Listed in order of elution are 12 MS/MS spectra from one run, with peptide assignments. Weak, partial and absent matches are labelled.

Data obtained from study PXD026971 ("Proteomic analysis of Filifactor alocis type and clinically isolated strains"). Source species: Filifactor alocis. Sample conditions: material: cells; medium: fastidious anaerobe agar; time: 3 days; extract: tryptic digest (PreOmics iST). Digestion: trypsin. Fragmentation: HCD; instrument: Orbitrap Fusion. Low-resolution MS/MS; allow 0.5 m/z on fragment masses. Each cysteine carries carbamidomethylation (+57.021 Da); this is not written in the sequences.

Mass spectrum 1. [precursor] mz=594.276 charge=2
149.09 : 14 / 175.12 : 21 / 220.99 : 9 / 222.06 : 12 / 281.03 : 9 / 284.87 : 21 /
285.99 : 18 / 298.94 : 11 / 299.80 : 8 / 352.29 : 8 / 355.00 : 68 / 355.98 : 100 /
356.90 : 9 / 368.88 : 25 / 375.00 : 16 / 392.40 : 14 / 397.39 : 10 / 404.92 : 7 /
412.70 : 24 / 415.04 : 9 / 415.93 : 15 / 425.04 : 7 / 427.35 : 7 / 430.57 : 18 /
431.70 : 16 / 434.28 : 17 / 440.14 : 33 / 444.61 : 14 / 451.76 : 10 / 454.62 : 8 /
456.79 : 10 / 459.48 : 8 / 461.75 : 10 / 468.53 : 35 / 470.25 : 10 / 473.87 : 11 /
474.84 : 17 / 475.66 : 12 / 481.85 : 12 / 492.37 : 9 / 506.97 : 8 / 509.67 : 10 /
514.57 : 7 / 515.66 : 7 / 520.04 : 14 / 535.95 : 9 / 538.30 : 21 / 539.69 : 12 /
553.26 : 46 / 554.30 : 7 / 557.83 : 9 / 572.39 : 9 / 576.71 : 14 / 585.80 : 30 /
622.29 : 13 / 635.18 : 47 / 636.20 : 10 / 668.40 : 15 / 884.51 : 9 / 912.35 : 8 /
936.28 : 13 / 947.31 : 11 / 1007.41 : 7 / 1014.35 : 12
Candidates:
* YAERN[+0.9840]GGYTR | high, 99%
Chemical formula: C50H74N16O18 | Calculated monoisotopic mass: 1186.5367 Da | Intensity explained: 20% | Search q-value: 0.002
Peak assignments: 175.12: y1, 553.26: y5, 668.40: y6, 412.70: y7^2, 520.04: b4, 635.18: b5, 912.35: b8, 1007.41: y9-NH3, 492.37: a4, 554.30: y5 13C, 636.20: b5 13C

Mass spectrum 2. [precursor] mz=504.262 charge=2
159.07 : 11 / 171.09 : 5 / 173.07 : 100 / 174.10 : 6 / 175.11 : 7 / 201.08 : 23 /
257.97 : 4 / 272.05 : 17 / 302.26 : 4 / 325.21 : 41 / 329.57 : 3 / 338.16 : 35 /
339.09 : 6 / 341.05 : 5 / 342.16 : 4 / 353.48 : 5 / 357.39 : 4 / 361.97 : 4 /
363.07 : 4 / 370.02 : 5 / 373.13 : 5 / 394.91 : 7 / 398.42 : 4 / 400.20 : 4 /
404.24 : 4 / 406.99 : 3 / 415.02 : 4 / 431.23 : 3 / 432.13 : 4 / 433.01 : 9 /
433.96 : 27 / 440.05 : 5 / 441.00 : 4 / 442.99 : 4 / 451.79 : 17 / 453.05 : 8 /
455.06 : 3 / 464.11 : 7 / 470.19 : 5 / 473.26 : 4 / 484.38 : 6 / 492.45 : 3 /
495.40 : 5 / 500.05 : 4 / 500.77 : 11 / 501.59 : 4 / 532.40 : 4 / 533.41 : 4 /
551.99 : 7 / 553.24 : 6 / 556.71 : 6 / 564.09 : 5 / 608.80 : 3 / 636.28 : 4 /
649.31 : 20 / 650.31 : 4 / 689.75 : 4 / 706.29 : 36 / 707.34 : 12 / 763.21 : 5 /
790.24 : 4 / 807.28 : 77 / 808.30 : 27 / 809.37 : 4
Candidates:
* SITGPVN[+0.9840]YR | fairly high, 95%
Chemical formula: C44H70N12O15 | Calculated monoisotopic mass: 1006.5084 Da | Intensity explained: 60% | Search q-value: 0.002
Peak assignments: 175.11: y1, 338.16: y2, 453.05: y3, 649.31: y5, 325.21: y5^2, 706.29: y6, 807.28: y7, 201.08: b2, 302.26: b3, 451.79: y8-H2O^2, 341.05: b4-H2O, 173.07: a2, 650.31: y5 13C, 707.34: y6 13C, 808.30: y7 13C

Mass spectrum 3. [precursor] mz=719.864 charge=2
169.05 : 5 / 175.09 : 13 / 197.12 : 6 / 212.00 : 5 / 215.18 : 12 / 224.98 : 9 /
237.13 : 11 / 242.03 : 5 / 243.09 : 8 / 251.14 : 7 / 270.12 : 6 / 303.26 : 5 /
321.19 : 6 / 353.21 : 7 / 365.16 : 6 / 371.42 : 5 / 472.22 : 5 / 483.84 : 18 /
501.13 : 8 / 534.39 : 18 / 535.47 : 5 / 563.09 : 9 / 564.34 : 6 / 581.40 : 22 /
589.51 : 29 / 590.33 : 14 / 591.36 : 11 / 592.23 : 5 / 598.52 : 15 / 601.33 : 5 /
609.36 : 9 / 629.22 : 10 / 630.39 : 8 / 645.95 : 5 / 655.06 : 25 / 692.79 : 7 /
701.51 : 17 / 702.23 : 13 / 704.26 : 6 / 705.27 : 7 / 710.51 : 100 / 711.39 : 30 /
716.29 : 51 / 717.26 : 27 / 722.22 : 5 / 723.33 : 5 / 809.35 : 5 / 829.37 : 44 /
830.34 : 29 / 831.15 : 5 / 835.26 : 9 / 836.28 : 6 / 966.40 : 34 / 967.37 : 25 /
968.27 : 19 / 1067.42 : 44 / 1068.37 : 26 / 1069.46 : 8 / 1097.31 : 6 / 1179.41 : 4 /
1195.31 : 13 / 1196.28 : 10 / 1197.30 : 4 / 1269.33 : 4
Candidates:
* ELQTHLSQYYR selected as M+1 | high, 99%
Chemical formula: C64H96N18O20 | Calculated monoisotopic mass: 1436.7048 Da | Intensity explained: 62% | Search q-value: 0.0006
Peak assignments: 175.09: y1, 501.13: y3, 629.22: y4, 716.29: y5, 829.37: y6, 966.40: y7, 483.84: y7^2, 1067.42: y8, 534.39: y8^2, 598.52: y9^2, 655.06: y10^2, 243.09: b2, 472.22: b4, 609.36: b5, 722.22: b6, 809.35: b7, 321.19: y2-NH3, 224.98: b2-H2O, 353.21: b3-H2O, 704.26: b6-H2O, 705.27: b6-NH3, 215.18: a2, 710.51: parent-H2O^2, 717.26: y5 13C, 830.34: y6 13C, 967.37: y7 13C, 1068.37: y8 13C

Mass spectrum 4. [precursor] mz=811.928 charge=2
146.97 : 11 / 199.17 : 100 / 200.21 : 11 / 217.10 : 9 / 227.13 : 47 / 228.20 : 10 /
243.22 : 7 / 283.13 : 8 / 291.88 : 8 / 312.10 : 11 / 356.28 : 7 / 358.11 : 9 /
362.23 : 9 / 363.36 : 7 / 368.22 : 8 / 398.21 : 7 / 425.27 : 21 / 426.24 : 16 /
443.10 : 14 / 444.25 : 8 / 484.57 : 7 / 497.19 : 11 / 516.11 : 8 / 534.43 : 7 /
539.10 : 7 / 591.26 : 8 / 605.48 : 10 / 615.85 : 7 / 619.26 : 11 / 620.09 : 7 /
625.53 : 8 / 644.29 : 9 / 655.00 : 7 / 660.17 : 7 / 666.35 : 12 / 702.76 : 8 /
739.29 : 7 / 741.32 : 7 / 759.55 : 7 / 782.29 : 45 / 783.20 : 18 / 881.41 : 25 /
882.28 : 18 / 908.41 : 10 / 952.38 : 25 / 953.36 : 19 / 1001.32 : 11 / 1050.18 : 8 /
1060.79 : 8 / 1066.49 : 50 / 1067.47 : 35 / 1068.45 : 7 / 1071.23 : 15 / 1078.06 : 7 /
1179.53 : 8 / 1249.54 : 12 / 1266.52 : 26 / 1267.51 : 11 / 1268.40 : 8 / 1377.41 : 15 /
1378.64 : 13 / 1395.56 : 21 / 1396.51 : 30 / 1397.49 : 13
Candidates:
* IIESINAVYQESQK selected as M+1 | high, 99%
Chemical formula: C71H116N18O25 | Calculated monoisotopic mass: 1620.8359 Da | Intensity explained: 58% | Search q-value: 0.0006
Peak assignments: 146.97: y1, 362.23: y3, 619.26: y5, 782.29: y6, 881.41: y7, 952.38: y8, 1066.49: y9, 1179.53: y10, 1266.52: y11, 1395.56: y12, 227.13: b2, 356.28: b3, 443.10: b4, 741.32: b7, 1249.54: y11-NH3, 425.27: b4-H2O, 199.17: a2, 783.20: y6 13C, 882.28: y7 13C, 953.36: y8 13C, 1067.47: y9 13C, 1267.51: y11 13C

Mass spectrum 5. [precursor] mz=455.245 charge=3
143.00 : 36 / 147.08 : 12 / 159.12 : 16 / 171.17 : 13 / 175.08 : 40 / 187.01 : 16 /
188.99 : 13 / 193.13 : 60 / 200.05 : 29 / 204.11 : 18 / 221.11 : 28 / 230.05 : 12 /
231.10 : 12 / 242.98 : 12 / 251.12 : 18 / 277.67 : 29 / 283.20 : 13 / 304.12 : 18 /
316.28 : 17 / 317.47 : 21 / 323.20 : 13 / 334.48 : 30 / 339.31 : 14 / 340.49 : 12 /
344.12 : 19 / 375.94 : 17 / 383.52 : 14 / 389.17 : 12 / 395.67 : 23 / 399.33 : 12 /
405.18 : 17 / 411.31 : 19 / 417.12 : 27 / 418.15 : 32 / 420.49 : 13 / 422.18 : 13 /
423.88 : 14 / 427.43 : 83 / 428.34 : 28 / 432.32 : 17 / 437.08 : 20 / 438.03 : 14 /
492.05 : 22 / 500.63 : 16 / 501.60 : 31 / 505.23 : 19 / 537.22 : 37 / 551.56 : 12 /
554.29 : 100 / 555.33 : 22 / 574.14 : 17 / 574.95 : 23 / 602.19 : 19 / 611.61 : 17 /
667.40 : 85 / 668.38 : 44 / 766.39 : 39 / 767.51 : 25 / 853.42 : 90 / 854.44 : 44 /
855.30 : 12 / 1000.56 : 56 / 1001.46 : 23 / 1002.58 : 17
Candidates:
* AAGYFSVLHLER selected as M+1 | high, 99%
Chemical formula: C63H95N17O17 | Calculated monoisotopic mass: 1361.7092 Da | Intensity explained: 52% | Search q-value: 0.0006
Peak assignments: 175.08: y1, 304.12: y2, 417.12: y3, 554.29: y4, 277.67: y4^2, 667.40: y5, 766.39: y6, 853.42: y7, 427.43: y7^2, 1000.56: y8, 143.00: b2, 200.05: b3, 405.18: b8^2, 537.22: y4-NH3, 334.48: y8^3 or y5^2, 555.33: y4 13C, 668.38: y5 13C, 767.51: y6 13C, 854.44: y7 13C, 1001.46: y8 13C

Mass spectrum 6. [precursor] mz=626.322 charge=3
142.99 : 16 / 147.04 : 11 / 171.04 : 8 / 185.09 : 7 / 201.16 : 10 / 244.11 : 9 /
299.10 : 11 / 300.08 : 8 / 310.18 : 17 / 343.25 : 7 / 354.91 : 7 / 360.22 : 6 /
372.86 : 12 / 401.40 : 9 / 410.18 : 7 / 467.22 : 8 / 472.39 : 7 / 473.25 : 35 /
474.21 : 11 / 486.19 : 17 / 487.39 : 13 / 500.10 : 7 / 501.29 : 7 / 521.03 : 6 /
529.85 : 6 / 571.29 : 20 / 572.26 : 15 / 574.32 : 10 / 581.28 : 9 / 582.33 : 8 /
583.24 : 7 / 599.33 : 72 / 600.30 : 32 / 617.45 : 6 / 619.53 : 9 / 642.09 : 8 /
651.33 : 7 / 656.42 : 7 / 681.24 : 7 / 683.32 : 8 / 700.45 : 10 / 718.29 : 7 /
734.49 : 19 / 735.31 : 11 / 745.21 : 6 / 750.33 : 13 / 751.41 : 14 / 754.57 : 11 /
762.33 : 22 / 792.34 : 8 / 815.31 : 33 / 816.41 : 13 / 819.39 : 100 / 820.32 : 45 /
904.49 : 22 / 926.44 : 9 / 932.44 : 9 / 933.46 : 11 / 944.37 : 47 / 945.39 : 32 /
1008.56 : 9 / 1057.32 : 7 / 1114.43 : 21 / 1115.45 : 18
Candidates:
* RDLTIYGIEDQVYYK selected as M+1 | high, 99%
Chemical formula: C86H130N20O27 | Calculated monoisotopic mass: 1874.9414 Da | Intensity explained: 65% | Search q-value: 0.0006
Peak assignments: 147.04: y1, 310.18: y2, 473.25: y3, 572.26: y4, 700.45: y5, 815.31: y6, 944.37: y7, 1057.32: y8, 1114.43: y9, 486.19: b4, 599.33: b5, 762.33: b6, 819.39: b7, 410.18: b7^2, 932.44: b8, 467.22: b8^2, 683.32: y5-NH3, 581.28: b5-H2O, 401.40: b7-H2O^2, 244.11: a2, 571.29: a5, 474.21: y3 13C, 600.30: b5 13C, 816.41: y6 13C, 820.32: b7 13C, 945.39: y7 13C, 1115.45: y9 13C

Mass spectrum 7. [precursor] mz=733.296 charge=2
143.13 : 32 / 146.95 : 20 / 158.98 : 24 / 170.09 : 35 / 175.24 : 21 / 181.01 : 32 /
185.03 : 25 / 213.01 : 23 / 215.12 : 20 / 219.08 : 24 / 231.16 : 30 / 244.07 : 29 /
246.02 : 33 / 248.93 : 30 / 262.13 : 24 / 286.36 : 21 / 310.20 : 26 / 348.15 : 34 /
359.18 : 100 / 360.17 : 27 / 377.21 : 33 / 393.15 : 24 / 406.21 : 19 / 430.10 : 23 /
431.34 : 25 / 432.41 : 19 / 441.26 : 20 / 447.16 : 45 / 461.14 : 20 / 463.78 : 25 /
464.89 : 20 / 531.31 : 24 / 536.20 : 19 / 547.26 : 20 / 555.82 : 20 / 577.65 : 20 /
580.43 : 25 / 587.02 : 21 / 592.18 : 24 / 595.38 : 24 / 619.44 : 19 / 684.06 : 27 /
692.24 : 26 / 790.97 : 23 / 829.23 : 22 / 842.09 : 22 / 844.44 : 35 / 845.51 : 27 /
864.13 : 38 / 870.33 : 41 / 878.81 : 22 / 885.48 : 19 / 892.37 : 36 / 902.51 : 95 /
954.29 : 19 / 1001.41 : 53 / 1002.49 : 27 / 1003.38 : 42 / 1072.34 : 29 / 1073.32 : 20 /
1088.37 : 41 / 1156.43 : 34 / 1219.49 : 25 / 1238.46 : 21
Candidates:
* NMM[+15.9949]AMWQDMYK selected as M+1 | medium, 65%
* NMMAM[+15.9949]WQDMYK selected as M+1 | very low, 25%
* NM[+15.9949]MAMWQDMYK selected as M+1 | very low, 5%
Same sequence; the site is what is uncertain.
Peak assignments (best match): 146.95: y1, 310.20: y2, 441.26: y3, 870.33: y6, 1001.41: y7, 1072.34: y8, 1219.49: y9, 246.02: b2, 393.15: b3, 447.16: b4-NH3, 158.98: imm. W, 1002.49: y7 13C, 1073.32: y8 13C

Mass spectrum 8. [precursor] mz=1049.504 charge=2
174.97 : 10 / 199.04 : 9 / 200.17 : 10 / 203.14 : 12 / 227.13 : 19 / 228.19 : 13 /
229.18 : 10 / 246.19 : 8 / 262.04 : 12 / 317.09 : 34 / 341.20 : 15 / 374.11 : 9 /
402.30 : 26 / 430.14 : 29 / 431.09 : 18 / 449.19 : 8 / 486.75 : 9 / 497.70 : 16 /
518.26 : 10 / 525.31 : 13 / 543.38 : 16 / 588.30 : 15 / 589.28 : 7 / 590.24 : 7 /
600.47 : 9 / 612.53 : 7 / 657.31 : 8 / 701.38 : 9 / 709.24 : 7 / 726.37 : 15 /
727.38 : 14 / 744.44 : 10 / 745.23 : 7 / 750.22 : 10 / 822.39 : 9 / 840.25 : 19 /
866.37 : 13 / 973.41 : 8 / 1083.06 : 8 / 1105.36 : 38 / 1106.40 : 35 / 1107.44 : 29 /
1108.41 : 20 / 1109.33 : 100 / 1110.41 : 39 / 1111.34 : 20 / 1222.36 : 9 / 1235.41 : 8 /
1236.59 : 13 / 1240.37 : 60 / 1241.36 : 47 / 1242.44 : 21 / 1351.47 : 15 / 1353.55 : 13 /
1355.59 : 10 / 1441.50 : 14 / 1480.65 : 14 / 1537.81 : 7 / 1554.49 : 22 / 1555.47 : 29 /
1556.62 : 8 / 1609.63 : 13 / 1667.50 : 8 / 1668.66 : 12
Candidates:
* TTNIINSIMPFDTENCVK selected as M+1 | high, 98%
Chemical formula: C89H145N23O31S2 | Calculated monoisotopic mass: 2095.9918 Da | Intensity explained: 44% | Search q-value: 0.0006
Peak assignments: 246.19: y2, 750.22: y6, 1109.33: y9, 1240.37: y10, 1353.55: y11, 1554.49: y13, 1667.50: y14, 203.14: b2, 317.09: b3, 430.14: b4, 543.38: b5, 657.31: b6, 744.44: b7, 1222.36: y10-H2O, 525.31: b5-H2O, 726.37: b7-H2O, 840.25: b8-NH3, 174.97: a2, 1110.41: y9 13C, 1241.36: y10 13C

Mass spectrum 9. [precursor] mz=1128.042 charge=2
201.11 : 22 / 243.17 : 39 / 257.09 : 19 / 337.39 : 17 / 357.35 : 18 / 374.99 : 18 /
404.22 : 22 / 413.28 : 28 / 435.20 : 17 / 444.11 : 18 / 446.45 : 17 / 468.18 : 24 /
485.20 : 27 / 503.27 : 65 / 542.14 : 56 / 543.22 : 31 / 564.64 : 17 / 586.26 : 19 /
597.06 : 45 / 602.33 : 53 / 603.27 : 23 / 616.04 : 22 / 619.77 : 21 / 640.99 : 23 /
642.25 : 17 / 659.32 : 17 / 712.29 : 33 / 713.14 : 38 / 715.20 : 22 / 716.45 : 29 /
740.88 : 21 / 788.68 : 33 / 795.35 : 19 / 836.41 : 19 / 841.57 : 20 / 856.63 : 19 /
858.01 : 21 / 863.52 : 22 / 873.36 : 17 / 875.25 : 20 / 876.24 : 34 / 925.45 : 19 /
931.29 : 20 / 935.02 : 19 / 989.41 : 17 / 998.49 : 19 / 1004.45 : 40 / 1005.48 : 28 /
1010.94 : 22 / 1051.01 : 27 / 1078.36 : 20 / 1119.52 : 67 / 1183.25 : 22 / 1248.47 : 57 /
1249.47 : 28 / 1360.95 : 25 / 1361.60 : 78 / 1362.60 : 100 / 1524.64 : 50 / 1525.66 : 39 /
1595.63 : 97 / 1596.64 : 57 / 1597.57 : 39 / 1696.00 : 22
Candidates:
* EMNQGVAYLEDGTMIVVEGAK selected as M+1 | high, 99%
Chemical formula: C96H156N24O34S2 | Calculated monoisotopic mass: 2253.0657 Da | Intensity explained: 53% | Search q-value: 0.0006
Peak assignments: 404.22: y4, 503.27: y5, 602.33: y6, 715.20: y7, 1004.45: y10, 1119.52: y11, 1248.47: y12, 1361.60: y13, 1524.64: y14, 1595.63: y15, 374.99: b3, 659.32: b6, 201.11: y2-NH3, 257.09: y3-H2O, 542.14: b5-H2O, 642.25: b6-NH3, 712.29: b7-H2O, 713.14: b7-NH3, 875.25: b8-H2O, 989.41: b9-NH3, 485.20: b4-H2O or y5-H2O, 876.24: b8-NH3 or y17^2, 603.27: y6 13C, 1005.48: y10 13C, 1249.47: y12 13C, 1525.66: y14 13C, 1596.64: y15 13C

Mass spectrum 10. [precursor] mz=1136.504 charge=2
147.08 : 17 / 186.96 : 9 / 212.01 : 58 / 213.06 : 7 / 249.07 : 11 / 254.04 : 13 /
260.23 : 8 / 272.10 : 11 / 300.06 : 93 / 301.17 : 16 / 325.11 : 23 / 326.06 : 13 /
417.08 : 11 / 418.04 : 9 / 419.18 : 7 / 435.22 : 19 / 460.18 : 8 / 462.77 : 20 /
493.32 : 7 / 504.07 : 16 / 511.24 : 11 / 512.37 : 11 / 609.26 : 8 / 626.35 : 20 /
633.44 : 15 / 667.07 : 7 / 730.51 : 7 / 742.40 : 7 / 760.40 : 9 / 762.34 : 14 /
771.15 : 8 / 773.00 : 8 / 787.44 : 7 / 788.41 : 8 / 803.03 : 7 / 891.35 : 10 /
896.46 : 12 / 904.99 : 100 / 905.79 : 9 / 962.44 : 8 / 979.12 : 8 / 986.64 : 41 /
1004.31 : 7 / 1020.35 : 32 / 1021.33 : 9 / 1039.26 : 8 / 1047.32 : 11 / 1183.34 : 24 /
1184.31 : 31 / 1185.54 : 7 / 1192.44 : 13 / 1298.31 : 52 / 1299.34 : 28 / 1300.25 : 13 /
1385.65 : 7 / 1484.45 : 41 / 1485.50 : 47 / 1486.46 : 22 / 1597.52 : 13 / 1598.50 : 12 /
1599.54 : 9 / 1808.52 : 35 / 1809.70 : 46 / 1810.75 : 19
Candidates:
* ADLYPNIWDYEEEEDEIK selected as M+1 | high, 98%
Chemical formula: C102H143N21O38 | Calculated monoisotopic mass: 2269.9903 Da | Intensity explained: 58% | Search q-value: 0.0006
Peak assignments: 147.08: y1, 260.23: y2, 504.07: y4, 633.44: y5, 762.34: y6, 891.35: y7, 1020.35: y8, 1183.34: y9, 1298.31: y10, 1484.45: y11, 1597.52: y12, 1808.52: y14, 904.99: y14^2, 986.64: y15^2, 186.96: b2, 300.06: b3, 787.44: b7, 272.10: a3, 435.22: a4, 1021.33: y8 13C, 1299.34: y10 13C, 1485.50: y11 13C, 1598.50: y12 13C, 1809.70: y14 13C

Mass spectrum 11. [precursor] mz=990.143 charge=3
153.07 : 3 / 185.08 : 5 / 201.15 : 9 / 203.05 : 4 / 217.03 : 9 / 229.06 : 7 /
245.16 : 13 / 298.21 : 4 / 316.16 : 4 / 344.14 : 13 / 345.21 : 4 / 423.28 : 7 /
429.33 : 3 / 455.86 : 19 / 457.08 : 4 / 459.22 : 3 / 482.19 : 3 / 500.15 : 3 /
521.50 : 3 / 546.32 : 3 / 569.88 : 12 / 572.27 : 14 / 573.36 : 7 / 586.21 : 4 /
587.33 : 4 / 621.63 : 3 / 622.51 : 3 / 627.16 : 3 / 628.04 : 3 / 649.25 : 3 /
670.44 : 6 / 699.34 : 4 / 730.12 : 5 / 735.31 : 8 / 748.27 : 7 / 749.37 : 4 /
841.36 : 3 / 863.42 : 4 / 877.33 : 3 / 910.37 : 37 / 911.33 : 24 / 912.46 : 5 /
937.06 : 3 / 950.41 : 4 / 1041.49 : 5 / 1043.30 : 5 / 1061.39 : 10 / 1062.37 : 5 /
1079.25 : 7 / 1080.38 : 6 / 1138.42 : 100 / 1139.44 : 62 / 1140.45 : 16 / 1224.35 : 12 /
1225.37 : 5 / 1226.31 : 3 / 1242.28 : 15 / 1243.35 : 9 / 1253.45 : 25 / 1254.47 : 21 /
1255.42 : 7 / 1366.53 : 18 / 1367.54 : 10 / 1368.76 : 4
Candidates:
* TTLSDMVDSEYP[+15.9949]FVIDPMPNLYFTR selected as M+1 | fairly high, 90%
Chemical formula: C134H199N29O43S2 | Calculated monoisotopic mass: 2966.3718 Da | Intensity explained: 69%
Peak assignments: 586.21: y4, 699.34: y5, 910.37: y7, 455.86: y7^2, 1041.49: y8, 1138.42: y9, 569.88: y9^2, 1253.45: y10, 627.16: y10^2, 1366.53: y11, 203.05: b2, 316.16: b3, 649.25: b6, 748.27: b7, 950.41: b9, 1079.25: b10, 1242.28: b11, 500.15: b5-H2O, 730.12: b7-H2O, 1061.39: b10-H2O, 1224.35: b11-H2O, 749.37: b7 13C, 911.33: y7 13C, 1062.37: b10-H2O 13C, 1080.38: b10 13C, 1139.44: y9 13C, 1243.35: b11 13C, 1254.47: y10 13C, 1367.54: y11 13C

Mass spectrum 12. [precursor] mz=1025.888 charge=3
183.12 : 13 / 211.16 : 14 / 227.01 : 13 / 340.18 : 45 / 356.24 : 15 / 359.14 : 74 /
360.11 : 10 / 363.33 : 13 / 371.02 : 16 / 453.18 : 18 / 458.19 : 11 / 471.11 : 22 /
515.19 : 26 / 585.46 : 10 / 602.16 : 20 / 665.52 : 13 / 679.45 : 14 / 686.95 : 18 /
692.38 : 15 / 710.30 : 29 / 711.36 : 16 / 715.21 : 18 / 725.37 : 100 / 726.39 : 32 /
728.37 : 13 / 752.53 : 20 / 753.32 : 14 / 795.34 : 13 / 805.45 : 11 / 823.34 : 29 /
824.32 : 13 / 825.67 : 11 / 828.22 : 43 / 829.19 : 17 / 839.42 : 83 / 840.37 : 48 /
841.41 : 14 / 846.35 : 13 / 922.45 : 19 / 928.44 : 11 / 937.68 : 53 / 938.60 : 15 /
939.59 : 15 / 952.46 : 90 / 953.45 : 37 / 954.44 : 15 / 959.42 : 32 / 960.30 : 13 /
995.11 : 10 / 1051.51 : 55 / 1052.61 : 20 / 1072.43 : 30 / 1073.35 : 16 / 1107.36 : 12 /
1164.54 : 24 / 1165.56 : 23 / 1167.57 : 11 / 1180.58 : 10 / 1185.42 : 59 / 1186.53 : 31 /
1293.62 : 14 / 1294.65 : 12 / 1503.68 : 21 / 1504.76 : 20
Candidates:
* ILPEEDM[+15.9949]PFLPDGTPLEIVLNPLGVPSR selected as M+1 | medium, 75%
* ILPEEDMPFLP[+15.9949]DGTPLEIVLNPLGVPSR selected as M+1 | very low, 5%
Same sequence; the site is what is uncertain.
Peak assignments (best match): 359.14: y3, 458.19: y4, 515.19: y5, 725.37: y7, 363.33: y7^2, 839.42: y8, 952.46: y9, 1051.51: y10, 1164.54: y11, 1293.62: y12, 1503.68: y14, 752.53: y14^2, 937.68: y18^2, 227.01: b2, 453.18: b4, 928.44: y18-H2O^2, 1180.58: y22-H2O^2, 360.11: y3 13C, 726.39: y7 13C, 840.37: y8 13C, 953.45: y9 13C, 1052.61: y10 13C, 1294.65: y12 13C, 1504.76: y14 13C